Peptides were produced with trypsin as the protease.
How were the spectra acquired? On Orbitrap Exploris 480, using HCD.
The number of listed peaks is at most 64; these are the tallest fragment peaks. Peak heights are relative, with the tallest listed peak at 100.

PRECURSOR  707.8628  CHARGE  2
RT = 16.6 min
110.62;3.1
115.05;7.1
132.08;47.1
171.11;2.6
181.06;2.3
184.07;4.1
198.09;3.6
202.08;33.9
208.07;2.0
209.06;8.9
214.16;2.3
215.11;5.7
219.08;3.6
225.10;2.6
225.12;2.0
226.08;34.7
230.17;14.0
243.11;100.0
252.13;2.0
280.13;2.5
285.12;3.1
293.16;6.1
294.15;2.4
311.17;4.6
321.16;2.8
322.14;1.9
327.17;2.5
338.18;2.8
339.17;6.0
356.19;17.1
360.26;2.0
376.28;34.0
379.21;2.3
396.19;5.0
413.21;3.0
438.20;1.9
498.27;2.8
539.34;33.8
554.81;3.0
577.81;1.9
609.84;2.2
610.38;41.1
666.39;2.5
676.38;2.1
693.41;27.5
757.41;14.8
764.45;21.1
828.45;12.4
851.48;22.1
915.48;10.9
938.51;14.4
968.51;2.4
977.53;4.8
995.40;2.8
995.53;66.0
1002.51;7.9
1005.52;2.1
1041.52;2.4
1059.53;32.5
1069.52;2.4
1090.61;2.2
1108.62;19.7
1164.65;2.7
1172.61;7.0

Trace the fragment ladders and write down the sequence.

For precursor m/z 707.8628 and charge 2+: neutral mass 1413.711 Da.

y ladder (C-terminus first), start = water + proton (19.018):
y1 376.28: +357.26 = K(+229.16)
y2 539.34: +163.06 = Y
y3 610.38: +71.04 = A
y4 757.41: +147.03 = M(+15.99)
y5 828.45: +71.04 = A
y6 915.48: +87.03 = S
y7 1002.51: +87.03 = S
y8 1059.53: +57.02 = G
y9 1172.61: +113.08 = L/I
From: last y ion; to: whole peptide (MH+); difference: 242.11 = maybe E + L/I, or N + Q; order not shown

From a start of one proton (1.007), the b ions read from the N-terminal end:
b2 243.11: +242.10 = maybe N + Q; order not shown
b3 356.19: +113.08 = L/I
b4 413.21: +57.02 = G

Combined: [242.10]LGSSAM(ox)AYK(tmt). These steps give only the mass of each gap. Mass does not tell L from I, so L stands for either.

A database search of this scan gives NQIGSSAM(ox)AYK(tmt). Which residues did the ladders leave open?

242.10: NQ, 242.102 by calculation
Whole peptide: calculated 1413.713 Da, measured 1413.711.

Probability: 0.99
Ions assigned:
243.11  b2+
995.53  y8-CH4SO+
610.38  y3+
226.08  b2-NH3+
376.28  y1+
539.34  y2+
1059.53  y8+
693.41  y4-CH4SO+
851.48  y6-CH4SO+
764.45  y5-CH4SO+
1108.62  y9-CH4SO+
356.19  b3+
757.41  y4+
938.51  y7-CH4SO+
230.17  intact tag
828.45  y5+
915.48  y6+
1002.51  y7+
1172.61  y9+
339.17  b3-NH3+
215.11  a2+
396.19  b4-NH3+
219.08  internal AM(ox)
413.21  b4+
338.18  b3-H2O+
225.10  b2-H2O+
171.11  internal IG
1041.52  y8-H2O+
577.81  y9-H2O++